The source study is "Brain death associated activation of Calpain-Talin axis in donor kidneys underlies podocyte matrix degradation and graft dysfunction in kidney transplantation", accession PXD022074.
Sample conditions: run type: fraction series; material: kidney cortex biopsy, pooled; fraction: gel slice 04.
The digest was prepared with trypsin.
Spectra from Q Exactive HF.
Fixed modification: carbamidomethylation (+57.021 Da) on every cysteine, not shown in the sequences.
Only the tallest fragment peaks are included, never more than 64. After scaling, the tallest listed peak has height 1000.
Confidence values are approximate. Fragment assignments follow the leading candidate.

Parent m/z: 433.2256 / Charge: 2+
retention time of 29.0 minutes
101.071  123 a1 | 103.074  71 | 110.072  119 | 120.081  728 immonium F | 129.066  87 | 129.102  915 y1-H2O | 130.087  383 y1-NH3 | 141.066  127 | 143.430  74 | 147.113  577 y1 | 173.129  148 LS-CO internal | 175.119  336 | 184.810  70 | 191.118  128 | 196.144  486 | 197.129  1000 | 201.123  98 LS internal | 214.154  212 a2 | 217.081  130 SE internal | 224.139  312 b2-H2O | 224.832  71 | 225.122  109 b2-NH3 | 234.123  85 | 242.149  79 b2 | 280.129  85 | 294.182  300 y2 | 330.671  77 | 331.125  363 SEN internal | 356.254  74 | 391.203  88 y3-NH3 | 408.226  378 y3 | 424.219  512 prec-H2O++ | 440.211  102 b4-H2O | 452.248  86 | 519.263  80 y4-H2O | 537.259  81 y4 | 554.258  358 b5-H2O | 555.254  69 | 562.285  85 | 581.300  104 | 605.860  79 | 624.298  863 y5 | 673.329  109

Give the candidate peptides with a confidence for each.
QLSENFK - 0.99

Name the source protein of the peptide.
Unconventional myosin-VIIb (MYO7B, Q6PIF6), residues 1117 to 1123.

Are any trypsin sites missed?
Zero missed sites.